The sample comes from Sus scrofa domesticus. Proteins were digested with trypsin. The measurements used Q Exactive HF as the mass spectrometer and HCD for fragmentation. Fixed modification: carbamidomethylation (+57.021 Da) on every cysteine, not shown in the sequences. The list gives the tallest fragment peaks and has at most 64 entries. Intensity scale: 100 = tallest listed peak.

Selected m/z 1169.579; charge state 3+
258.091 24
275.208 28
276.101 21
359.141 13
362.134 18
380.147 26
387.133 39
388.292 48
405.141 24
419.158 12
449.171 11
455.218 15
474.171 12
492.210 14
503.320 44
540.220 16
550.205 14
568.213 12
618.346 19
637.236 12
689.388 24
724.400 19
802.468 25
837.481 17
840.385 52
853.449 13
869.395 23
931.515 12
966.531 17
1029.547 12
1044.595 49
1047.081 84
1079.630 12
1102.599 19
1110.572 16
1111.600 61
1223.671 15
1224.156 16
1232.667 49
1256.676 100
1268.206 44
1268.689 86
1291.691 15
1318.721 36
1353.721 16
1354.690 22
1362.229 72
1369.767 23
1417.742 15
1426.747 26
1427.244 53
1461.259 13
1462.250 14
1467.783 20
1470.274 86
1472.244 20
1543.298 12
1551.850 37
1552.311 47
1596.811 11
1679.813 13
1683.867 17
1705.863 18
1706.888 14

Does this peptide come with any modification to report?
No, none to report.

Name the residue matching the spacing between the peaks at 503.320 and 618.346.
The peaks are 115.026 apart, matching aspartate (D) with residue mass 115.027.

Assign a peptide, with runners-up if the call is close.
GMSEYSESTAEIEPVERLEIPDLELADDLKK
Certainty: 0.99

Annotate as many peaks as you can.
258.091 is b3-H2O, 275.208 is y2, 276.101 is b3, 362.134 is int(SEY-H2O), 380.147 is int(SEY), 387.133 is b4-H2O, 388.292 is y3, 405.141 is b4, 455.218 is int(EPVE), 503.320 is y4, 550.205 is b5-H2O, 568.213 is b5, 618.346 is y5, 637.236 is b6-H2O, 689.388 is y6, 724.400 is int(PVERLE), 802.468 is y7, 931.515 is y8, 1044.595 is y9, 1047.081 is y18^2, 1102.599 is y19-H2O^2, 1111.600 is y19^2, 1223.671 is y21-H2O^2, 1224.156 is y21-NH3^2, 1232.667 is y21^2, 1256.676 is y11, 1318.721 is y23^2, 1353.721 is y24-NH3^2, 1362.229 is y24^2, 1369.767 is y12, 1417.742 is y25-H2O^2, 1426.747 is y25^2, 1427.244 is y25^2 M+1, 1461.259 is y26-H2O^2, 1470.274 is y26^2, 1543.298 is y27-NH3^2